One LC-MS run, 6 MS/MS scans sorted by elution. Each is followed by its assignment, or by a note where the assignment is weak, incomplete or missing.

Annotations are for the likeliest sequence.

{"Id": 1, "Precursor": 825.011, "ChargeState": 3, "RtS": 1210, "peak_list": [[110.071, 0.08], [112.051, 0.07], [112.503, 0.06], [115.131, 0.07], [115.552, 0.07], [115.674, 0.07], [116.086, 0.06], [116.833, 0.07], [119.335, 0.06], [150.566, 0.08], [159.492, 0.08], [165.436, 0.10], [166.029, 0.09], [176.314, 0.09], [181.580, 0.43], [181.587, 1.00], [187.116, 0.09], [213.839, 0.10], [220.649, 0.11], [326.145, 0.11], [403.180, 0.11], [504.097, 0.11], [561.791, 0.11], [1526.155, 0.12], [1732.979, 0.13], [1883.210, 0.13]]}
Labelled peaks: nothing assigned
First choice: unknown
Precursor neutral mass: 2472.011 Da

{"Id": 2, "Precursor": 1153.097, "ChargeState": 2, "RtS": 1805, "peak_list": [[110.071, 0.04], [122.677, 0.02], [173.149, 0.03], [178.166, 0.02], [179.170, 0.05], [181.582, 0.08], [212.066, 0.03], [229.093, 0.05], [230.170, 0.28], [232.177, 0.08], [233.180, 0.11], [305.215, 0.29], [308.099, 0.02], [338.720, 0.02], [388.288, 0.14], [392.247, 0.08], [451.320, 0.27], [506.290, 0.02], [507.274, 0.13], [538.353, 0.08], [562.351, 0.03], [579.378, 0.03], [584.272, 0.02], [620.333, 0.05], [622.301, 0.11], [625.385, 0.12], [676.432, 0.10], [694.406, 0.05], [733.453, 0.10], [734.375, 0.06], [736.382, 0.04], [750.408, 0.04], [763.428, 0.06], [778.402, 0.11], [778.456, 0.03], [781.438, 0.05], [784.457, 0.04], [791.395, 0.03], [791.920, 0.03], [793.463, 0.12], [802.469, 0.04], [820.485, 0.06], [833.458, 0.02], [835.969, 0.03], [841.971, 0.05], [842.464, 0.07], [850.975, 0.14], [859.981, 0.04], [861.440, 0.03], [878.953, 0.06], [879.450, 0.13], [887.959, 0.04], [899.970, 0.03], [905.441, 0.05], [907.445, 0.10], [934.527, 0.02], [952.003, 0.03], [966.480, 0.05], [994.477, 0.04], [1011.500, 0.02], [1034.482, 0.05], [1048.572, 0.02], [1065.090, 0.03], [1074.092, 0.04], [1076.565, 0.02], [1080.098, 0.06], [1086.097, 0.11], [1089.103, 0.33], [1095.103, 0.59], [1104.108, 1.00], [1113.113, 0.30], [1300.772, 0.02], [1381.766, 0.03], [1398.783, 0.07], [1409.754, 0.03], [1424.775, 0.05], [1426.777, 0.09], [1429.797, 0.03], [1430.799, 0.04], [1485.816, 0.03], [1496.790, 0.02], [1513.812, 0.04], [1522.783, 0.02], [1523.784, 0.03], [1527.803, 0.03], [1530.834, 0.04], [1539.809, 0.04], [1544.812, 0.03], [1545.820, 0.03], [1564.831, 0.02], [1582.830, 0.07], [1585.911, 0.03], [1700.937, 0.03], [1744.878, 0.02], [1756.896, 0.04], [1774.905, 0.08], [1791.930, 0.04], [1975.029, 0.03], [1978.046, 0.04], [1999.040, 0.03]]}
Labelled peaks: parent-H3PO4++ = 1104.108, tag ion = 305.215, y1+ = 451.320, y10-H3PO4++ = 850.975, a5+ = 879.450, b2+ = 507.274, y3+ = 625.385, y9-H3PO4++ = 793.463, b3+ = 622.301, b4+ = 778.402, b5+ = 907.445, b7+ = 1426.777, y2+ = 538.353, b1+ = 392.247, b9-H3PO4+ = 1582.830, a7+ = 1398.783, b11-H3PO4++ = 878.953, a6+ = 966.480, y4-H3PO4+ = 694.406, y5-H3PO4+ = 781.438, b8+ = 1513.812, b6+ = 994.477, b11-H3PO4+ = 1756.896, a4+ = 750.408, y9-H3PO4+ = 1585.911, a8+ = 1485.816, y10-H3PO4+ = 1700.937, y8+ = 1527.803, b9-H3PO4++ = 791.920, y10++ = 899.970, b7-NH3+ = 1409.754, y7-H3PO4+ = 1300.772, b8-NH3+ = 1496.790
First choice: [TMTpro]-SDDRESK[TMTpro]SS[Phospho]SSK[TMTpro] (prob. 99%)
Precursor neutral mass: 2304.179 Da; Order not shown by the fragments: none

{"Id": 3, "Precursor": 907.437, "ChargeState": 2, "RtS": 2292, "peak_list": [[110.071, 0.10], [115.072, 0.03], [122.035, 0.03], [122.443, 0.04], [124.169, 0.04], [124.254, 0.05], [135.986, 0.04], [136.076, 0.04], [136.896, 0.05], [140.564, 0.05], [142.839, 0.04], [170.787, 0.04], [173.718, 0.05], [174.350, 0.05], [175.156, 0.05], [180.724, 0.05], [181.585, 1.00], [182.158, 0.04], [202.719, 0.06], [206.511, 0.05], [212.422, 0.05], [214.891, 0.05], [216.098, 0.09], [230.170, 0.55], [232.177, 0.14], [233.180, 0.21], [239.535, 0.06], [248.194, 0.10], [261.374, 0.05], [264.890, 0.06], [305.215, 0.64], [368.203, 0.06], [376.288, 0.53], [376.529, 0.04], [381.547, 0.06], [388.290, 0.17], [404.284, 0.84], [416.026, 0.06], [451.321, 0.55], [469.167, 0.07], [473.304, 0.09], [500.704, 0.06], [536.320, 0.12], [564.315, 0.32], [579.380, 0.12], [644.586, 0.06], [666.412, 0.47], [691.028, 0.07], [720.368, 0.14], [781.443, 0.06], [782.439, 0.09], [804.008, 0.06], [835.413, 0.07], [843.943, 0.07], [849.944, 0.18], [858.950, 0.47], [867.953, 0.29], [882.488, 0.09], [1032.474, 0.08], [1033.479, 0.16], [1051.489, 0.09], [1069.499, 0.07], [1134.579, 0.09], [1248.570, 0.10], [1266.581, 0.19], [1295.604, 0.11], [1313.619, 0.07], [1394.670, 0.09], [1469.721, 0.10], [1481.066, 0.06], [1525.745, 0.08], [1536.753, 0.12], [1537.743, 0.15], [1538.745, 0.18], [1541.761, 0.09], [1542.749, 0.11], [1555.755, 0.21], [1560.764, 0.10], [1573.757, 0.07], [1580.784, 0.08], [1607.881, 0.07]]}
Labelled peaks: b1+ = 404.284, tag ion = 305.215, y1+ = 451.321, a1+ = 376.288, y3+ = 666.412, b2+ = 564.315, b4-H3PO4+ = 720.368, a2+ = 536.320, y2+ = 579.380, y5+ = 882.488, y4+ = 781.443
First choice: [TMTpro]-VC[Carbamidomethyl]SS[Phospho]NTDSQK[TMTpro] (prob. 55%); alternatively [TMTpro]-VC[Carbamidomethyl]S[Phospho]SNTDSQK[TMTpro] (prob. 45%)
Precursor neutral mass: 1812.859 Da

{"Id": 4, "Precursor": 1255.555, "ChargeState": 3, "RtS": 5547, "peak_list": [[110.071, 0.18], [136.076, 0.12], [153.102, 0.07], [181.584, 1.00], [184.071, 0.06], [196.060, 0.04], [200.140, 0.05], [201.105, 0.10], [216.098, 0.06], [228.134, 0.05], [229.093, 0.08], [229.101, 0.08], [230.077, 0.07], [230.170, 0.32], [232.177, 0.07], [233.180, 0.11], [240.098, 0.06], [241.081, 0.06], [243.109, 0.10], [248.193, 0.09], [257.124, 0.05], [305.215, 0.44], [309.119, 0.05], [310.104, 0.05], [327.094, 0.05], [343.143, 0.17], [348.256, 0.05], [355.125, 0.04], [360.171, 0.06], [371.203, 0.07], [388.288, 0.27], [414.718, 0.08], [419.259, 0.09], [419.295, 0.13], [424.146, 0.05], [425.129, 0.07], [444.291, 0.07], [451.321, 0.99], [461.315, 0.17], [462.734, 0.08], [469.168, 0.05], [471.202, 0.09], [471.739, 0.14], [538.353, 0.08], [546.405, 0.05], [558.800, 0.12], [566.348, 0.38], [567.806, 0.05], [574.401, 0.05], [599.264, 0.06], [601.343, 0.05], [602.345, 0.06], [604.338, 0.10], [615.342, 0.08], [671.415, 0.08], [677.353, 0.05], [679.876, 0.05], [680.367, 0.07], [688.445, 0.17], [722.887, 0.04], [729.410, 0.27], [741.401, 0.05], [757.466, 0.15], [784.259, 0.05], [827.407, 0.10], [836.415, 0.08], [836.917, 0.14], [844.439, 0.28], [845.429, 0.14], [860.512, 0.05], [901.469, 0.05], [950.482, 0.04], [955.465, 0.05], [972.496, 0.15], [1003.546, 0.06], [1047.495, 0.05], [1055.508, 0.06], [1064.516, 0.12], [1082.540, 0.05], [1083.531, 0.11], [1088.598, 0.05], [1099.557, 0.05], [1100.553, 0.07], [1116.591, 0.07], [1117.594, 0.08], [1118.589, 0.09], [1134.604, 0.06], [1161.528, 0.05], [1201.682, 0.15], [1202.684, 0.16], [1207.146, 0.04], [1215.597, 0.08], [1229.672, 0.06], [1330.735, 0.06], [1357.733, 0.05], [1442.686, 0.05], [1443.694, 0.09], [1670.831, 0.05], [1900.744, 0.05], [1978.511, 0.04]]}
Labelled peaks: y1+ = 451.321, tag ion = 305.215, y2+ = 566.348, y4+ = 844.439, y3+ = 729.410, b1+ = 461.315, b3+ = 688.445, int. PMN = 343.143, b4-H3PO4+ = 757.466, y5+ = 972.496, b7-H3PO4++ = 558.800, Y immonium = 136.076, y6-NH3+ = 1083.531, y4-NH3+ = 827.407, b7-H3PO4+ 13C2 = 1118.589, int. PMNQ = 471.202, b3-NH3+ = 671.415, b7-H3PO4+ 13C = 1117.594, b8-H3PO4++ = 615.342, b7-H3PO4+ = 1116.591, y6+ = 1100.553, b8-H3PO4+ = 1229.672, int. PMNQQ = 599.264, b9-H3PO4+ = 1357.733, a2+ = 546.405, y5-NH3+ = 955.465, y6-H2O+ = 1082.540, y9+ = 1442.686, b2+ = 574.401, b17-H3PO4++ = 1161.528
First choice: [TMTpro]-RINS[Phospho]MNNLQS[Phospho]EDLNNDPMNQQDYDK[TMTpro] (prob. 99%)
Precursor neutral mass: 3763.643 Da; Order not shown by the fragments: S4-D16, P17-N19

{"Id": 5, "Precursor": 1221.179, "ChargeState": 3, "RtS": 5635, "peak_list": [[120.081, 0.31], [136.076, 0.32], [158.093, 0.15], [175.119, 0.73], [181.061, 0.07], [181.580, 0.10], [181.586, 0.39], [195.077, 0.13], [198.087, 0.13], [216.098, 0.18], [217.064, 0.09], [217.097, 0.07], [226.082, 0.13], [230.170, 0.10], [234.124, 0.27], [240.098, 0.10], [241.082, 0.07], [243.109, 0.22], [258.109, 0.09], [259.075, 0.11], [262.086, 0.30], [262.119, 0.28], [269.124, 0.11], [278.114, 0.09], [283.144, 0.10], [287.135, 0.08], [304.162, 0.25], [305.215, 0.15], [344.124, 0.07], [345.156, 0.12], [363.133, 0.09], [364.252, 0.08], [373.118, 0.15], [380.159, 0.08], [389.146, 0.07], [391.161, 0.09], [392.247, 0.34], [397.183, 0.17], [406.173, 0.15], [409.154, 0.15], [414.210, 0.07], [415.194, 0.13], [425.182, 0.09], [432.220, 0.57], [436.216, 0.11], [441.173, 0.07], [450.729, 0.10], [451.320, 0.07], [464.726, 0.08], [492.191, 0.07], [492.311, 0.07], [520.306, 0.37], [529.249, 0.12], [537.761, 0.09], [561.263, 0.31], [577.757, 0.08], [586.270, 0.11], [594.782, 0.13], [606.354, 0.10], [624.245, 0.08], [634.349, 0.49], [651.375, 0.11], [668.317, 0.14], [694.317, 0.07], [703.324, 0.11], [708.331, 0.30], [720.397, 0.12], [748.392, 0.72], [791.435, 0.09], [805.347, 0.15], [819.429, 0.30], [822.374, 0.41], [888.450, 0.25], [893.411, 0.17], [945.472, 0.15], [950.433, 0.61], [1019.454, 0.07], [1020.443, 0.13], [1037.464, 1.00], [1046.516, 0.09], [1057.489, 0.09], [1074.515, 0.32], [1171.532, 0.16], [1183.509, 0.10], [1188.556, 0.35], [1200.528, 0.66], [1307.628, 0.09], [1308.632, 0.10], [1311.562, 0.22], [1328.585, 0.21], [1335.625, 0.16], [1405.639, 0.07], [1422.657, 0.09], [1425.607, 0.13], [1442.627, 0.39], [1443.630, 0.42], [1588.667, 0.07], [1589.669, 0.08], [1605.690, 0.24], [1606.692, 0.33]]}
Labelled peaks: y9+ = 1037.464, y1+ = 175.119, b4+ = 748.392, y10+ = 1200.528, y8+ = 950.433, y3+ = 432.220, b3+ = 634.349, y12+ 13C = 1443.630, y6+ = 822.374, y12+ = 1442.627, b2+ = 520.306, b9-H3PO4+ = 1188.556, b1+ = 392.247, y13+ 13C = 1606.692, b8-H3PO4+ = 1074.515, Y immonium = 136.076, F immonium = 120.081, y4+ = 561.263, y5+ = 708.331, b5+ = 819.429, int. M[Oxidation]N = 262.086, int. NF = 262.119, int. NF-CO = 234.124, b6-H3PO4+ = 888.450, y2+ = 304.162, y13+ = 1605.690, int. QN = 243.109, y11-NH3+ = 1311.562, y11+ = 1328.585, int. SQ = 216.098, y7+ = 893.411, b10-H3PO4+ = 1335.625, int. YNQ = 406.173, int. M[Oxidation]NF = 409.154, y1-NH3+ = 158.093, y6-NH3+ = 805.347, b7-H3PO4+ = 945.472, tag ion = 305.215, int. SQ-H2O = 198.087, y12-NH3+ = 1425.607, y3-NH3+ = 415.194, y9-NH3+ = 1020.443, a4+ = 720.397, y10-NH3+ = 1183.509, int. EQ-H2O = 240.098, a3+ = 606.354, int. ENF = 391.161, int. NFY = 425.182, b11-H3PO4+ = 1422.657, int. YN = 278.114, a5+ = 791.435, int. SQM[Oxidation] = 363.133, int. EQ = 258.109, y2-NH3+ = 287.135, a1+ = 364.252, y13-NH3+ 13C = 1589.669, y9-H2O+ = 1019.454, y13-NH3+ = 1588.667, y3-H2O+ = 414.210, a2+ = 492.311
First choice: [TMTpro]-SQNNAS[Phospho]GENFSQM[Oxidation]NFYNQYSGANFEQER (prob. 99%)
Precursor neutral mass: 3660.515 Da; Order not shown by the fragments: S6-F15

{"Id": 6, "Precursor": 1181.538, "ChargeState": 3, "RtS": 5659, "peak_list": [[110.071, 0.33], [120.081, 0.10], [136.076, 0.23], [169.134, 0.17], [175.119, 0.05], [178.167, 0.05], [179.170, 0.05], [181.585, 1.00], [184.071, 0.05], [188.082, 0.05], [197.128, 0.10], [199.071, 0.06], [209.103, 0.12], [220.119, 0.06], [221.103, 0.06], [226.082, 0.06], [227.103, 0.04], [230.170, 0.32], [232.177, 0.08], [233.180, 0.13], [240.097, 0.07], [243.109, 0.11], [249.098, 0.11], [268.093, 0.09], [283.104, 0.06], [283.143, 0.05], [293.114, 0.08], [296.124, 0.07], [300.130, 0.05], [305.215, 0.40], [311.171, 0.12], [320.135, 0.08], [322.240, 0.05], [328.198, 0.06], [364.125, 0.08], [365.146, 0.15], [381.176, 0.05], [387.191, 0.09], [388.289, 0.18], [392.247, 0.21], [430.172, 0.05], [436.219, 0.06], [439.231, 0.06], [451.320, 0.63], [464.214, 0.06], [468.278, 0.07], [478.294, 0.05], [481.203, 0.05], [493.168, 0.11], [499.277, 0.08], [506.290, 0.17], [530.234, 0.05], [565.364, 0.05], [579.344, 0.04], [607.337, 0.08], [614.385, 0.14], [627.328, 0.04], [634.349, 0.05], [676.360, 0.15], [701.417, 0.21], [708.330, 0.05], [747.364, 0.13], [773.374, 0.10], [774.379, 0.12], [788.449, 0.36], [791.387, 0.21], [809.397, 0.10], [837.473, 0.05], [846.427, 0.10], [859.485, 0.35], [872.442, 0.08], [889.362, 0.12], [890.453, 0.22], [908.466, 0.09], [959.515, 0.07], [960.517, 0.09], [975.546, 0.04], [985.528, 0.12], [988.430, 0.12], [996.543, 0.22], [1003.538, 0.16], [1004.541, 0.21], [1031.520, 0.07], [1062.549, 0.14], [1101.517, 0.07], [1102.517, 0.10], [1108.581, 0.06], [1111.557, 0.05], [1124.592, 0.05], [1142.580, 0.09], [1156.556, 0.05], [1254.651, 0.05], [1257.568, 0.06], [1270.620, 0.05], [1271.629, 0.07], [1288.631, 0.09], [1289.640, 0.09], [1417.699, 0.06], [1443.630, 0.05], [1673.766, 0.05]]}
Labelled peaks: y1+ = 451.320, tag ion = 305.215, y4+ = 788.449, y5+ = 859.485, H immonium = 110.071, Y immonium = 136.076, y6+ = 996.543, b6-H3PO4+ = 890.453, b1+ = 392.247, y3+ = 701.417, b5-H3PO4+ = 791.387, b2+ = 506.290, b7-H3PO4+ = 1003.538, b4-H3PO4+ = 676.360, y2+ = 614.385, b5+ = 889.362, b6+ = 988.430, int. PVN = 311.171, int. S[Phospho]EPV = 493.168, F immonium = 120.081, b3+ = 607.337, b7+ = 1101.517, int. PVNQ = 439.231, b9-H3PO4+ = 1257.568, int. NQG = 300.130, a2+ = 478.294, a3+ = 579.344, y8++ = 627.328
First choice: [TMTpro]-SNTS[Phospho]DVLSS[Phospho]EPVNQGFYEQHASSYK[TMTpro] (prob. 55%); alternatively [TMTpro]-SNTS[Phospho]DVLS[Phospho]SEPVNQGFYEQHASSYK[TMTpro] (prob. 30%); alternatively [TMTpro]-SNTS[Phospho]DVLSSEPVNQGFY[Phospho]EQHASSYK[TMTpro] (prob. 10%)
Precursor neutral mass: 3541.592 Da

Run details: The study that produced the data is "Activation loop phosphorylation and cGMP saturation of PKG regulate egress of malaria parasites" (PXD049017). organism=Plasmodium falciparum 3D7. The study examines how stimulation loop phosphorylation (T695) and cGMP binding regulate the Plasmodium falciparum cGMP-dependent protein kinase PKG during egress. Schizonts from a PKG-GFP control line and rapamycin-treated T695A and T695E mutant lines were synchronised with compound 2, released for 15 minutes, and profiled by TMTpro 18-plex phosphoproteomics. All conditions are mixed in each run. Sample details: strain: 3D7; material: schizonts; treatment: compound 2 for 2 h then washout for 15 min; extract: phosphopeptides (SMOAC TiO2 and Fe-NTA), high pH reversed-phase fraction; tmt mix: PKG-GFP control, pkg T695A and pkg T695E lines (rapamycin treated), 3 biological x 2 technical replicates; fraction: 4. The sample was digested using trypsin. The peptide ions were fragmented by HCD; the mass spectrometer was Orbitrap Eclipse.